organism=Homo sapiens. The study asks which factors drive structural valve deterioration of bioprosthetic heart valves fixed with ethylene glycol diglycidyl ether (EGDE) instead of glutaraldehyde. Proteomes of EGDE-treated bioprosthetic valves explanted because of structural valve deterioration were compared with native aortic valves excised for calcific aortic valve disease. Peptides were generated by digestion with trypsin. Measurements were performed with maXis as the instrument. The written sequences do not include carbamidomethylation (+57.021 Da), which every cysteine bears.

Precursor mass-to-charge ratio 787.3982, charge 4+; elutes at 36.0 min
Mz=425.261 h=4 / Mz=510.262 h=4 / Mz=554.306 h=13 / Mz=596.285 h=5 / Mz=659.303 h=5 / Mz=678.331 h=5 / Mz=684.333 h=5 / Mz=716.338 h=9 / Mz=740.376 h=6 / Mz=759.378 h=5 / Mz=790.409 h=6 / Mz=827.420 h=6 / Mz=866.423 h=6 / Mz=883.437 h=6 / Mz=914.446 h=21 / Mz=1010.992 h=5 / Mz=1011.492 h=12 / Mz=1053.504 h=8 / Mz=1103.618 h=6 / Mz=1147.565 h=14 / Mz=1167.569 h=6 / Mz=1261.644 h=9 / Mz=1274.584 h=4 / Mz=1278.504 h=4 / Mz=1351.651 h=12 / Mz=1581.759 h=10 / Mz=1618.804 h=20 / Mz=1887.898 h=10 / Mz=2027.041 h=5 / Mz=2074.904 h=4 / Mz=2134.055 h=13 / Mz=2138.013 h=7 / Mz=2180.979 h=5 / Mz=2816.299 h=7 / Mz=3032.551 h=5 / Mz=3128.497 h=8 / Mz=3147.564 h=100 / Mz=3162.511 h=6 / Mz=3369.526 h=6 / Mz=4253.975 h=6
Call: LTLSHPSDAPQIQEMKEDLVSSWEHIR
Estimated probability: 0.90
Modifications: none
Monoisotopic mass: 3145.5502 Da
Precursor error: +4.3 ppm
Matched intensity: 26%
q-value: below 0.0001
Observed mass: 3145.564 Da
Stretches of unproven order: L1-P10, I12-E14, M15-D18, H25-R27
Labelled peaks:
Mz=425.261 h=4 ann=y3 / Mz=510.262 h=4 ann=b10^2 / Mz=554.306 h=13 ann=y4 / Mz=596.285 h=5 ann=n/a / Mz=659.303 h=5 ann=n/a / Mz=678.331 h=5 ann=n/a / Mz=684.333 h=5 ann=n/a / Mz=716.338 h=9 ann=n/a / Mz=740.376 h=6 ann=y5 / Mz=759.378 h=5 ann=b14^2 / Mz=790.409 h=6 ann=n/a / Mz=827.420 h=6 ann=y6 / Mz=866.423 h=6 ann=n/a / Mz=883.437 h=6 ann=n/a / Mz=914.446 h=21 ann=y7 / Mz=1010.992 h=5 ann=b18^2 / Mz=1011.492 h=12 ann=n/a / Mz=1053.504 h=8 ann=n/a / Mz=1103.618 h=6 ann=n/a / Mz=1147.565 h=14 ann=b11 / Mz=1167.569 h=6 ann=n/a / Mz=1261.644 h=9 ann=n/a / Mz=1274.584 h=4 ann=n/a / Mz=1278.504 h=4 ann=n/a / Mz=1351.651 h=12 ann=n/a / Mz=1581.759 h=10 ann=n/a / Mz=1618.804 h=20 ann=n/a / Mz=1887.898 h=10 ann=b17-18 / Mz=2027.041 h=5 ann=n/a / Mz=2074.904 h=4 ann=n/a / Mz=2134.055 h=13 ann=b19 / Mz=2138.013 h=7 ann=n/a / Mz=2180.979 h=5 ann=n/a / Mz=2816.299 h=7 ann=n/a / Mz=3032.551 h=5 ann=n/a / Mz=3128.497 h=8 ann=n/a / Mz=3147.564 h=100 ann=n/a / Mz=3162.511 h=6 ann=n/a / Mz=3369.526 h=6 ann=n/a / Mz=4253.975 h=6 ann=n/a